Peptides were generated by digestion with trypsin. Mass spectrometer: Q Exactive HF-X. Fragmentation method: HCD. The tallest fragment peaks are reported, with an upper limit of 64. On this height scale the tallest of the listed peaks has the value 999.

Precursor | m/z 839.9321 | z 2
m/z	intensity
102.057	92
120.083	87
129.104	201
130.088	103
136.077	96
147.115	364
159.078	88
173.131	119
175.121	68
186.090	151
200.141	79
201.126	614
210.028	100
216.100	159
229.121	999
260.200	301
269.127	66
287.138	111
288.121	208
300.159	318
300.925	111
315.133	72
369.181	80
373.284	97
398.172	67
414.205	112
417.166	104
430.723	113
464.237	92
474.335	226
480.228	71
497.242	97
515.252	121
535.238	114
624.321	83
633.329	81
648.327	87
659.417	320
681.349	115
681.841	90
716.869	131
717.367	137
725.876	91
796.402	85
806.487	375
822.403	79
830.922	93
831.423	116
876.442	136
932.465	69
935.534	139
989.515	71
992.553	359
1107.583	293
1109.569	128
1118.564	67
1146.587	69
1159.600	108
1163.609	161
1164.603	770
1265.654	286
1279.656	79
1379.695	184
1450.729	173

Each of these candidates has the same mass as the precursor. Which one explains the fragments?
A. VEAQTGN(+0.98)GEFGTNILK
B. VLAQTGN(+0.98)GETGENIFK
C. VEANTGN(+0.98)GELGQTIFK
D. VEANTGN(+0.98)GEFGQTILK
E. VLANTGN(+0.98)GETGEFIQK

D fits best.

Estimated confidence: firm, 99%
Identified fragments: 229.121 b2 | 1164.603 y11 | 201.126 a2 | 806.487 y7 | 147.115 y1 | 992.553 y9 | 659.417 y6 | 300.159 b3 | 260.200 y2 | 1107.583 y10 | 1265.654 y12 | 474.335 y4 | 129.104 y1-H2O | 1379.695 y13 | 1450.729 y14 | 216.100 int NT | 186.090 int AN | 935.534 y8 | 717.367 y14-H2O++ isotope | 716.869 y14-H2O++ | 515.252 b5 | 831.423 precursor-H2O++ isotope | 681.349 y13-H2O++ | 414.205 b4 | 287.138 int ANT | 130.088 y1-NH3 | 373.284 y3 | 497.242 b5-H2O | 830.922 precursor-H2O++ | 102.057 imm(E) | 725.876 y14++ | 681.841 y13-NH3++ | 159.078 int TG | 120.083 imm(F) | 624.321 y12-H2O++ | 633.329 y12++ | 315.133 int EAN | 1146.587 y11-H2O | 269.127 int ANT-H2O